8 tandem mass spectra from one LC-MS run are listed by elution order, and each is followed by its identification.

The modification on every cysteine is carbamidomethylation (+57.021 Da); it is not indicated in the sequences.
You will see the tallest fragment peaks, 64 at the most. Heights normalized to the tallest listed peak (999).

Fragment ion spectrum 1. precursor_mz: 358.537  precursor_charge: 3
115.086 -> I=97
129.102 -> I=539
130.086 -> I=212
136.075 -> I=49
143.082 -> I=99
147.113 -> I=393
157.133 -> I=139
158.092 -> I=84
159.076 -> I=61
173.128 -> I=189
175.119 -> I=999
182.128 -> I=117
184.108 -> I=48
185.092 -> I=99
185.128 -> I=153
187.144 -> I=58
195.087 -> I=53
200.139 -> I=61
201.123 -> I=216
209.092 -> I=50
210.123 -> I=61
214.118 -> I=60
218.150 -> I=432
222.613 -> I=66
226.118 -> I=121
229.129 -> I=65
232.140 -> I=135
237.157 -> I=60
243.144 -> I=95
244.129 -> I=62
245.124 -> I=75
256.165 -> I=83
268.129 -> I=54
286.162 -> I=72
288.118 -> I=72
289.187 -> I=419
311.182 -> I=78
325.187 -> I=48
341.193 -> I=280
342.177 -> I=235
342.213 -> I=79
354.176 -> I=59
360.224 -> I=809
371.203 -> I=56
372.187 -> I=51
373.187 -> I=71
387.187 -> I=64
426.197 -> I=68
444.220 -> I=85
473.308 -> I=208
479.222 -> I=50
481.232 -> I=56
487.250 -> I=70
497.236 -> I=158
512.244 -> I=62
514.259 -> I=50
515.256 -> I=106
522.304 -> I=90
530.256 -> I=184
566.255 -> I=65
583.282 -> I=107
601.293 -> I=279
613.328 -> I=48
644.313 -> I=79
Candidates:
1) NKETGALAAAK (prob. 0.99)
Calculated monoisotopic mass: 1072.5877 Da | Species: Homo sapiens | Neutral mass: 1072.589 Da
Explained peaks:
* 147.11 = y1
* 218.15 = y2
* 289.19 = y3
* 360.22 = y4
* 473.31 = y5
* 237.16 = y5^2+
* 243.14 = b2
* 372.19 = b3
* 530.26 = b5
* 601.29 = b6
* 129.10 = y1-H2O
* 130.09 = y1-NH3
* 200.14 = y2-H2O
* 201.12 = y2-NH3
* 342.21 = y4-H2O
* 226.12 = b2-NH3
* 354.18 = b3-H2O
* 512.24 = b5-H2O
* 583.28 = b6-H2O
* 115.09 = AA-CO internal
* 143.08 = AA internal
* 157.13 = AL-CO internal
* 159.08 = TG internal
* 185.13 = AL internal
* 214.12 = AAA internal
* 256.17 = ALA internal
* 288.12 = ETG internal

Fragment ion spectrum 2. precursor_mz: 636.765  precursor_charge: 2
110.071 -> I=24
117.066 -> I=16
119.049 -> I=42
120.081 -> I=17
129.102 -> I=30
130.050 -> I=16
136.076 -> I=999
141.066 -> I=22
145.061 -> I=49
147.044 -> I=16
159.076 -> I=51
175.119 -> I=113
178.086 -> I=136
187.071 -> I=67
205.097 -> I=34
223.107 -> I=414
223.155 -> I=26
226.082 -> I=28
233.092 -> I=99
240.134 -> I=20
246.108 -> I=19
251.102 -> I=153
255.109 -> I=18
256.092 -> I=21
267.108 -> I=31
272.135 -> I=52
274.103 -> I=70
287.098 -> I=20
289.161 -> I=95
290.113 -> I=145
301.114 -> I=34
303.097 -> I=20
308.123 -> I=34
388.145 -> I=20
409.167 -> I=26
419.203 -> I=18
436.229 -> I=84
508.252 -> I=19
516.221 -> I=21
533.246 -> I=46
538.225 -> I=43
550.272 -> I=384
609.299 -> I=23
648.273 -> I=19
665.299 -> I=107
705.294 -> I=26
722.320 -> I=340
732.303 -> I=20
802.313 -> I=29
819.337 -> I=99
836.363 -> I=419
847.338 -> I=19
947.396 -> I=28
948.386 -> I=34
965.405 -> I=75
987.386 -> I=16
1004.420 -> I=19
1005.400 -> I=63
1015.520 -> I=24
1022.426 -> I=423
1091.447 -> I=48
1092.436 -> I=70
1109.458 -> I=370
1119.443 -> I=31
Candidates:
1) YSGENGDNFNR (prob. 0.99)
Calculated monoisotopic mass: 1271.5167 Da | Species: Homo sapiens | Neutral mass: 1271.515 Da
Explained peaks:
* 175.12 = y1
* 289.16 = y2
* 436.23 = y3
* 550.27 = y4
* 665.30 = y5
* 722.32 = y6
* 836.36 = y7
* 965.41 = y8
* 1022.43 = y9
* 1109.46 = y10
* 251.10 = b2
* 308.12 = b3
* 272.14 = y2-NH3
* 419.20 = y3-NH3
* 533.25 = y4-NH3
* 648.27 = y5-NH3
* 705.29 = y6-NH3
* 819.34 = y7-NH3
* 947.40 = y8-H2O
* 948.39 = y8-NH3
* 1004.42 = y9-H2O
* 1005.40 = y9-NH3
* 1091.45 = y10-H2O
* 1092.44 = y10-NH3
* 233.09 = b2-H2O
* 290.11 = b3-H2O
* 223.11 = a2
* 117.07 = SG-CO internal
* 145.06 = SG internal
* 159.08 = GE-CO internal
* 187.07 = GE internal
* 256.09 = SGE-H2O internal
* 274.10 = SGE internal
* 287.10 = NGD internal
* 301.11 = GEN internal
* 388.15 = SGEN internal
* 120.08 = F immonium
* 136.08 = Y immonium

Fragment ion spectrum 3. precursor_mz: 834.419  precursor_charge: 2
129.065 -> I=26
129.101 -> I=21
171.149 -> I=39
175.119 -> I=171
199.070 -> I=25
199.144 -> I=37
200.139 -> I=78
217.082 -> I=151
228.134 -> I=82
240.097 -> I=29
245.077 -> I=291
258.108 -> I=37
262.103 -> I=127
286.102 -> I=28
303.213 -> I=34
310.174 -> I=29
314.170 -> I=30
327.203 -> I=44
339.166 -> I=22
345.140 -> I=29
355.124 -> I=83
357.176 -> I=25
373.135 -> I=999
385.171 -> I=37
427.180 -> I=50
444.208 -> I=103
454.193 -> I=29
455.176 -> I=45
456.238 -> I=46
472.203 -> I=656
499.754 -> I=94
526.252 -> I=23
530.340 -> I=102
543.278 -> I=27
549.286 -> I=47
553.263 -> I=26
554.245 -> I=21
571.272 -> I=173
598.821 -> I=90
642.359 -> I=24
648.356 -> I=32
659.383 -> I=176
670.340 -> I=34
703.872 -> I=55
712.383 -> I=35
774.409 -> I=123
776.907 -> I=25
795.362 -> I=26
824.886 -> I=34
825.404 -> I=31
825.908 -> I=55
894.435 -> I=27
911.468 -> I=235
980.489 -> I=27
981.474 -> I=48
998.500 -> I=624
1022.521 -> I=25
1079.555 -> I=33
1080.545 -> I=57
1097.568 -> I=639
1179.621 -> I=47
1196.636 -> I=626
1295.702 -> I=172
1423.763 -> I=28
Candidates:
1) DEQVVVSHDENLKR (prob. 0.99)
Calculated monoisotopic mass: 1666.8275 Da | Species: Homo sapiens | Neutral mass: 1666.823 Da
Explained peaks:
* 175.12 = y1
* 303.21 = y2
* 530.34 = y4
* 659.38 = y5
* 774.41 = y6
* 911.47 = y7
* 456.24 = y7^2+
* 998.50 = y8
* 499.75 = y8^2+
* 1097.57 = y9
* 549.29 = y9^2+
* 1196.64 = y10
* 598.82 = y10^2+
* 1295.70 = y11
* 648.36 = y11^2+
* 1423.76 = y12
* 712.38 = y12^2+
* 776.91 = y13^2+
* 245.08 = b2
* 373.14 = b3
* 472.20 = b4
* 571.27 = b5
* 670.34 = b6
* 894.44 = b8
* 642.36 = y5-NH3
* 980.49 = y8-H2O
* 981.47 = y8-NH3
* 1079.56 = y9-H2O
* 1080.55 = y9-NH3
* 703.87 = y12-NH3^2+
* 355.12 = b3-H2O
* 454.19 = b4-H2O
* 455.18 = b4-NH3
* 553.26 = b5-H2O
* 554.25 = b5-NH3
* 217.08 = a2
* 345.14 = a3
* 444.21 = a4
* 543.28 = a5
* 825.91 = prec-NH3^2+
* 171.15 = VV-CO internal
* 199.14 = VV internal
* 200.14 = QV-CO internal
* 228.13 = QV internal
* 240.10 = EQ-H2O internal
* 258.11 = EQ internal
* 327.20 = QVV internal
* 339.17 = EQV-H2O internal
* 357.18 = EQV internal

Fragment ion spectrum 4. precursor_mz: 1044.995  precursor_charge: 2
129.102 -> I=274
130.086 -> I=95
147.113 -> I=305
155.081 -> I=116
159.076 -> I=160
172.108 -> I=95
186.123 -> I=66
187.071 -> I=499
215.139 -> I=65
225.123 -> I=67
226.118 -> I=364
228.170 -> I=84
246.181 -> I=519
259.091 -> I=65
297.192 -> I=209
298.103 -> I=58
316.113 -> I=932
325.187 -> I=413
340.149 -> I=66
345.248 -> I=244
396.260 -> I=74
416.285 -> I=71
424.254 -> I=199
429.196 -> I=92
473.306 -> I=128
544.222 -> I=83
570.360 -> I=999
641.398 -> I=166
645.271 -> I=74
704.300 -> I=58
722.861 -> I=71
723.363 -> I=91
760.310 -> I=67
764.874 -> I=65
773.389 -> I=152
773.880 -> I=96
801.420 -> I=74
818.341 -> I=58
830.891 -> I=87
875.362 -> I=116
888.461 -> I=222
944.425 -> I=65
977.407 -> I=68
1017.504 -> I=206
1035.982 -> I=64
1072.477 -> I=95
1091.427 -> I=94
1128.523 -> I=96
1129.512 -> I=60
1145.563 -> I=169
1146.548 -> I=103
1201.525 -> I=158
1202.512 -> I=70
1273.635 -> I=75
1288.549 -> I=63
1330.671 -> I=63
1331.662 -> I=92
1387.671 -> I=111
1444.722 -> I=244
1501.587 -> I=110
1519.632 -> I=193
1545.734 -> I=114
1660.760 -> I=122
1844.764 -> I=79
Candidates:
1) GEEIDTGGGKQESCAPGAVVK (prob. 0.99)
Calculated monoisotopic mass: 2087.9793 Da | Species: Homo sapiens | Neutral mass: 2087.975 Da
Explained peaks:
* 147.11 = y1
* 246.18 = y2
* 345.25 = y3
* 416.29 = y4
* 473.31 = y5
* 570.36 = y6
* 641.40 = y7
* 801.42 = y8
* 888.46 = y9
* 1017.50 = y10
* 1145.56 = y11
* 1273.64 = y12
* 1330.67 = y13
* 1444.72 = y15
* 722.86 = y15^2+
* 773.39 = y16^2+
* 830.89 = y17^2+
* 187.07 = b2
* 316.11 = b3
* 429.20 = b4
* 544.22 = b5
* 645.27 = b6
* 944.43 = b10
* 1072.48 = b11
* 1201.53 = b12
* 1288.55 = b13
* 1519.63 = b15
* 760.31 = b15^2+
* 129.10 = y1-H2O
* 130.09 = y1-NH3
* 228.17 = y2-H2O
* 1128.52 = y11-NH3
* 764.87 = y16-NH3^2+
* 298.10 = b3-H2O
* 159.08 = a2
* 1035.98 = prec-H2O^2+
* 155.08 = PG internal
* 186.12 = GK internal
* 226.12 = APG internal
* 259.09 = EE internal
* 325.19 = PGAV internal
* 424.25 = PGAVV internal
* 723.36 = y15^2+ M+1

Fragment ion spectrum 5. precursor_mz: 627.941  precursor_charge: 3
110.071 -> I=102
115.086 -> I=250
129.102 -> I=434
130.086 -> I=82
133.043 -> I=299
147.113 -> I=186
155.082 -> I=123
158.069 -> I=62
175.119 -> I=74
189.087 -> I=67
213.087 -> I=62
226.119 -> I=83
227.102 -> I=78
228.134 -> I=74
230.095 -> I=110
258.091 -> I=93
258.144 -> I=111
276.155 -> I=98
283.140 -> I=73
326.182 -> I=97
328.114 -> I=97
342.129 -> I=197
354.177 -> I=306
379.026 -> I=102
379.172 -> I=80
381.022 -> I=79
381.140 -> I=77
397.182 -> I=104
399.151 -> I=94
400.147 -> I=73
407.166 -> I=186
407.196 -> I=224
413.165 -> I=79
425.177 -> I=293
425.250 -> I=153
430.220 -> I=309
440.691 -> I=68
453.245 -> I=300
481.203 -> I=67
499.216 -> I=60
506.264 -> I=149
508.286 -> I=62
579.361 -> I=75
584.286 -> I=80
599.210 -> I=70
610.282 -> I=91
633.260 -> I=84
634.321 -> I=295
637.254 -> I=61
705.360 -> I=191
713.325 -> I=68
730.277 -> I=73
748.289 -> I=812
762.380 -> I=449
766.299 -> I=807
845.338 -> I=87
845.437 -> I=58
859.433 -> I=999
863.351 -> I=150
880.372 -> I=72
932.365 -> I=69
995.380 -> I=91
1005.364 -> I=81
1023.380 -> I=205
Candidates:
1) EGTHPEDPCPGAGAVMEK (prob. 0.99)
Calculated monoisotopic mass: 1880.8033 Da | Species: Homo sapiens | Neutral mass: 1880.801 Da
Explained peaks:
* 147.11 = y1
* 276.16 = y2
* 407.20 = y3
* 506.26 = y4
* 634.32 = y6
* 705.36 = y7
* 762.38 = y8
* 859.43 = y9
* 430.22 = y9^2+
* 425.18 = b4
* 766.30 = b7
* 863.35 = b8
* 1023.38 = b9
* 129.10 = y1-H2O
* 130.09 = y1-NH3
* 258.14 = y2-H2O
* 407.17 = b4-H2O
* 633.26 = b6-H2O
* 748.29 = b7-H2O
* 845.34 = b8-H2O
* 1005.36 = b9-H2O
* 397.18 = a4
* 155.08 = PG internal
* 213.09 = DP internal
* 226.12 = PGA internal
* 227.10 = PE internal
* 228.13 = GAV internal
* 230.10 = PC-CO internal
* 258.09 = PC internal
* 283.14 = PGAG internal
* 342.13 = PED internal
* 354.18 = PGAGA internal
* 453.25 = PGAGAV internal
* 599.21 = PEDPC internal
* 110.07 = H immonium
* 133.04 = C(cam) immonium

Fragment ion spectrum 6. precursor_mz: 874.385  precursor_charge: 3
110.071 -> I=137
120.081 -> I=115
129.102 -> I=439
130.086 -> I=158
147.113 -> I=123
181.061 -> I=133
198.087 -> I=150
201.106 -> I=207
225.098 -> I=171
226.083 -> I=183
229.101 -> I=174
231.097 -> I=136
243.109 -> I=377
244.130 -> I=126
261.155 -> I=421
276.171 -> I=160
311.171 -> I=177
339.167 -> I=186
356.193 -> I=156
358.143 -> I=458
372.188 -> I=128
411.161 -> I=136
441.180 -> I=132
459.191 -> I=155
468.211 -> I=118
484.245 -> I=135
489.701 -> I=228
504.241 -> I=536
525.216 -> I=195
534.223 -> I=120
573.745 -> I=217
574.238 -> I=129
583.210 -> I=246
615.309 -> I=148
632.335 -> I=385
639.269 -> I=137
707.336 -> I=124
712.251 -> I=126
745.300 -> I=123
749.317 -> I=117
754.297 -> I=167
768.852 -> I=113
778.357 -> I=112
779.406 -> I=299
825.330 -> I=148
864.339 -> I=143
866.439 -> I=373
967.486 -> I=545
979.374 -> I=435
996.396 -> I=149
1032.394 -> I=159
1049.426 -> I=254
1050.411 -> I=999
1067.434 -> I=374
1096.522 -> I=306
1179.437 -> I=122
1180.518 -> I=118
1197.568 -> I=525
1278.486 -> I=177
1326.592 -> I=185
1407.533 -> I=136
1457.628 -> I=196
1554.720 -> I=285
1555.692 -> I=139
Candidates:
1) QNLEGDHSDAPMETETSFKNENK (prob. 0.99)
Calculated monoisotopic mass: 2620.1347 Da | Species: Homo sapiens | Neutral mass: 2620.133 Da
Explained peaks:
* 147.11 = y1
* 261.16 = y2
* 504.24 = y4
* 632.34 = y5
* 779.41 = y6
* 866.44 = y7
* 967.49 = y8
* 484.25 = y8^2+
* 1096.52 = y9
* 1197.57 = y10
* 1554.72 = y13
* 243.11 = b2
* 356.19 = b3
* 996.40 = b9
* 1067.43 = b10
* 534.22 = b10^2+
* 129.10 = y1-H2O
* 130.09 = y1-NH3
* 244.13 = y2-NH3
* 372.19 = y3-H2O
* 615.31 = y5-NH3
* 768.85 = y13-H2O^2+
* 225.10 = b2-H2O
* 226.08 = b2-NH3
* 339.17 = b3-NH3
* 468.21 = b4-NH3
* 639.27 = b6-H2O
* 864.34 = b8-NH3
* 979.37 = b9-NH3
* 489.70 = b9-H2O^2+
* 1049.43 = b10-H2O
* 1050.41 = b10-NH3
* 525.22 = b10-H2O^2+
* 573.75 = b11-H2O^2+
* 574.24 = b11-NH3^2+
* 1278.49 = b12-NH3
* 1407.53 = b13-NH3
* 201.11 = PM-CO internal
* 229.10 = PM internal
* 231.10 = ET internal
* 276.17 = FK internal
* 358.14 = PME internal
* 411.16 = HSDA internal
* 459.19 = PMET internal
* 110.07 = H immonium
* 120.08 = F immonium

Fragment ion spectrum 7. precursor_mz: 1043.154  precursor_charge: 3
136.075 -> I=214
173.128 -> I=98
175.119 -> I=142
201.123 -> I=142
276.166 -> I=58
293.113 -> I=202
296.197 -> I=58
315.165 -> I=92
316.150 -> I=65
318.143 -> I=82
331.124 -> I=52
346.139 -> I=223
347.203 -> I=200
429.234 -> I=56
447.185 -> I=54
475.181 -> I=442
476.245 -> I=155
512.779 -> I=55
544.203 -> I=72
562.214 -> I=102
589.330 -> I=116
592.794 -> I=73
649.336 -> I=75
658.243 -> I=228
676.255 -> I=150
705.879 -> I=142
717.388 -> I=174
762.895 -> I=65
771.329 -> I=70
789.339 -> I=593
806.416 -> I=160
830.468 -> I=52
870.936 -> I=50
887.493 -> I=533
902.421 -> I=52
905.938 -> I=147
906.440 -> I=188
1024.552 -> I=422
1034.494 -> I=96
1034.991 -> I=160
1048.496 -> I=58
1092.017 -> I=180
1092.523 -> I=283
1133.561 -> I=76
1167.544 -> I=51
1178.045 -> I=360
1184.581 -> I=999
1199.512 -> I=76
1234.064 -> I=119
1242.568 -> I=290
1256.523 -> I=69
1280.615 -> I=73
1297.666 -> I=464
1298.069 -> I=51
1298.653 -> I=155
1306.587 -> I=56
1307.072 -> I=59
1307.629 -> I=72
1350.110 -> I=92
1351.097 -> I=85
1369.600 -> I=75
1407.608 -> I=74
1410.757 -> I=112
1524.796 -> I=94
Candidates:
1) LSLDSQEGDSGLDSGTERFPSLSESLMNR (prob. 0.90)
Calculated monoisotopic mass: 3126.4412 Da | Species: Homo sapiens | Neutral mass: 3126.440 Da
Explained peaks:
* 175.12 = y1
* 1133.56 = y10
* 1280.62 = y11
* 905.94 = y16^2+
* 1048.50 = y19^2+
* 1092.02 = y20^2+
* 1178.05 = y22^2+
* 1242.57 = y23^2+
* 1306.59 = y24^2+
* 1350.11 = y25^2+
* 1407.61 = y26^2+
* 201.12 = b2
* 429.23 = b4
* 1298.07 = b25^2+
* 1234.06 = y23-NH3^2+
* 296.20 = b3-H2O
* 173.13 = a2
* 316.15 = SLD internal
* 331.12 = DSQ internal
* 906.44 = y16^2+ M+1
* 1092.52 = y20^2+ M+1

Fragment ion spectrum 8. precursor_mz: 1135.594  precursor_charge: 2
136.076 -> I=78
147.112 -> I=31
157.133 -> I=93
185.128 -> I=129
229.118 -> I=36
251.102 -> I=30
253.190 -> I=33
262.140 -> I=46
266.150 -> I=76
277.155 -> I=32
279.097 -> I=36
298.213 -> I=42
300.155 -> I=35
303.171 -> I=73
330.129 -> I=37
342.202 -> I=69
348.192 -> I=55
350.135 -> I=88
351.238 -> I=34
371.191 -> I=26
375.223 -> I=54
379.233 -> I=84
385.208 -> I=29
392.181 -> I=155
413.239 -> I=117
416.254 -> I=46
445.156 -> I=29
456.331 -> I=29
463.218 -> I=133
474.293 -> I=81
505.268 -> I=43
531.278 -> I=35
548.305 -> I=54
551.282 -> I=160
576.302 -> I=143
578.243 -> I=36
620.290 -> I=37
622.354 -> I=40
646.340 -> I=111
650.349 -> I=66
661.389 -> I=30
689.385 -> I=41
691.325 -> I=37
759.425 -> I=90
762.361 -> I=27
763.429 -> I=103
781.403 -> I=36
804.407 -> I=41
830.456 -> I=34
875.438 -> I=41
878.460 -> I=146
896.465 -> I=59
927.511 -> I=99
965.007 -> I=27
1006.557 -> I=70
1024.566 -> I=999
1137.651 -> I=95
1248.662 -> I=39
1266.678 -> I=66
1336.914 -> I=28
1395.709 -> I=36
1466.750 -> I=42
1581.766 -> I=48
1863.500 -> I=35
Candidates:
1) ALLDYLDAEELPPALGDVLDK (prob. 0.99)
Calculated monoisotopic mass: 2269.1729 Da | Neutral mass: 2269.173 Da
Explained peaks:
* 147.11 = y1
* 262.14 = y2
* 375.22 = y3
* 474.29 = y4
* 646.34 = y6
* 759.43 = y7
* 830.46 = y8
* 927.51 = y9
* 1024.57 = y10
* 1137.65 = y11
* 185.13 = b2
* 298.21 = b3
* 413.24 = b4
* 576.30 = b5
* 689.39 = b6
* 804.41 = b7
* 1006.56 = y10-H2O
* 157.13 = a2
* 548.31 = a5
* 661.39 = a6
* 229.12 = LD internal
* 251.10 = DY-CO internal
* 266.15 = PPA internal
* 277.16 = YL internal
* 279.10 = DY internal
* 300.16 = LDA internal
* 330.13 = AEE internal
* 342.20 = LLD internal
* 379.23 = LPPA internal
* 385.21 = LGDV internal
* 392.18 = LDY internal
* 445.16 = DAEE internal
* 463.22 = YLDA internal
* 505.27 = LLDY internal
* 551.28 = PPALGD internal
* 136.08 = Y immonium

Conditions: The origin of the sample is Homo sapiens. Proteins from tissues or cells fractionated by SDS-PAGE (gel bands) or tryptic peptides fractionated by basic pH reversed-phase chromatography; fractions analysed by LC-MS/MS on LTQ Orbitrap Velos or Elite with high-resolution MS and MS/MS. Cleavage enzyme: trypsin. Frag. method: HCD.